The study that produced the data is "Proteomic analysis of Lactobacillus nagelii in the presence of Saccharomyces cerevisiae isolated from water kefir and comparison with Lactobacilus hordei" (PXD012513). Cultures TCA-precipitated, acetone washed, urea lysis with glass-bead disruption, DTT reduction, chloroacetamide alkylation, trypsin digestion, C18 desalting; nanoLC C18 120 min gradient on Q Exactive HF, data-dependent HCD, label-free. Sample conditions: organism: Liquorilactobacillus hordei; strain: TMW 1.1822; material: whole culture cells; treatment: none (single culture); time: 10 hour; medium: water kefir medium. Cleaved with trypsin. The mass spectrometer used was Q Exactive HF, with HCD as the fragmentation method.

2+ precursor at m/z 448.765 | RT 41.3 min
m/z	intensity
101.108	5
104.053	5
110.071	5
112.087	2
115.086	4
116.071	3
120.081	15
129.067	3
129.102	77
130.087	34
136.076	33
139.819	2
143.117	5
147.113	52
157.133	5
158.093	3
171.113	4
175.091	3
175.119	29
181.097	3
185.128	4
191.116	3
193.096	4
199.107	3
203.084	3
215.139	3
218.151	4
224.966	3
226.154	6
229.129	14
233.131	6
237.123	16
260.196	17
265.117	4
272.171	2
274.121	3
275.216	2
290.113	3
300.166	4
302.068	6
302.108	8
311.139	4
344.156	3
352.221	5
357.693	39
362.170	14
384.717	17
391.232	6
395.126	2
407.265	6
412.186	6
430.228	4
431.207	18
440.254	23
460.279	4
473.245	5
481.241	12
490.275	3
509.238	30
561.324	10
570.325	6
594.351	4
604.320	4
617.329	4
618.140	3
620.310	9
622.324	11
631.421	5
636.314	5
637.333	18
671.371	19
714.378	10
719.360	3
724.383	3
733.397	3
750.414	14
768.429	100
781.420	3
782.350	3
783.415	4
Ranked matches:
* KPTYFIK	99%
Modified residues: none
Molecular formula: C45H69N9O10
Backbone bonds with an ion: 6 of 6
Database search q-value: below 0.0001
From protein: Anaerobic ribonucleoside-triphosphate reductase (BSQ49_03235, A0A3Q8CBM9)
Precursor neutral mass: 895.515 Da
Fragment annotation:
a1	101.108
F immonium	120.081
y1-H2O	129.102
y1-NH3	130.087
Y immonium	136.076
y1	147.113
internal PT-CO	171.113
internal PT-H2O	181.097
internal PT	199.107
b2	226.154
b4-NH3^2+	237.123
y2	260.196
internal TY	265.117
internal YF	311.139
internal PTY	362.170
y6^2+	384.717
y3	407.265
internal TYF	412.186
parent-NH3^2+	440.254
b4-NH3	473.245
internal PTYF	509.238
y4	570.325
b5-NH3	620.310
internal PTYFI	622.324
b5	637.333
y5	671.371
b6-NH3	733.397
b6	750.414
y6	768.429